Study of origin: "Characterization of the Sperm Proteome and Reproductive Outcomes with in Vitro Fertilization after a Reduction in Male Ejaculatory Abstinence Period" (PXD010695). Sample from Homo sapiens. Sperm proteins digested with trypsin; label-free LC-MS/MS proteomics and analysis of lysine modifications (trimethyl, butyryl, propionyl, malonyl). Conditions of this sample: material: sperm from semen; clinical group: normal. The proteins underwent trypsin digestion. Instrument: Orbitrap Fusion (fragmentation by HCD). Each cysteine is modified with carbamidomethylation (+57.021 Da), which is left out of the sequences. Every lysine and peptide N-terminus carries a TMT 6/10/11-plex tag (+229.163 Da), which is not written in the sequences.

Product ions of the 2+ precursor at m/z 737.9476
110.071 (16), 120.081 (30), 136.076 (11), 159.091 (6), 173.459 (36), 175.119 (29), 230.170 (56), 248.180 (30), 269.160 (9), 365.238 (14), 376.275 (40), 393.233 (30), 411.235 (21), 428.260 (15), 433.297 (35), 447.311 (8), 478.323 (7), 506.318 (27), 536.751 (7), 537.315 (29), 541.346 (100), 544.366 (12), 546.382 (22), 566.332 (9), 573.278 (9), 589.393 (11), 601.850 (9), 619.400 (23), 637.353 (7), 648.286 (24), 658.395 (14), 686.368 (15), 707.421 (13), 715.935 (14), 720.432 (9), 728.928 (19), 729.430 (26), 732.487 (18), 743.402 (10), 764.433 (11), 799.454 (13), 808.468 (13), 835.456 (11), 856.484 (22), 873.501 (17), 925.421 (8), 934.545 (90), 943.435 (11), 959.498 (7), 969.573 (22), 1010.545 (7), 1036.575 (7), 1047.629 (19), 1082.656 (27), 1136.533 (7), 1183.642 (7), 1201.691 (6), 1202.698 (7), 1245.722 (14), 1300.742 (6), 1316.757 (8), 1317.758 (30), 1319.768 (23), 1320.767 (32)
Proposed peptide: YLLLSDLPGVR
Confidence in the match: 0.99
Lower-ranked matches: none in contention
Theoretical neutral mass: 1473.8758 Da
Matched intensity: 46%
Bonds covered: 8 of 10
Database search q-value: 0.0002
Organism: Homo sapiens
Observed mass: 1473.881 Da
Matched peaks: 136.076 [immonium Y] | 175.119 [y1] | 230.170 [tag ion] | 365.238 [a1] | 393.233 [b1] | 411.235 [y4-NH3] | 428.260 [y4] | 478.323 [a2] | 506.318 [b2] | 541.346 [y5] | 619.400 [b3] | 729.430 [prec-NH3 2+] | 732.487 [b4] | 743.402 [y7] | 856.484 [y8] | 934.545 [b6] | 969.573 [y9] | 1047.629 [b7] | 1082.656 [y10] | 1201.691 [b9] | 1202.698 [b9 M+1]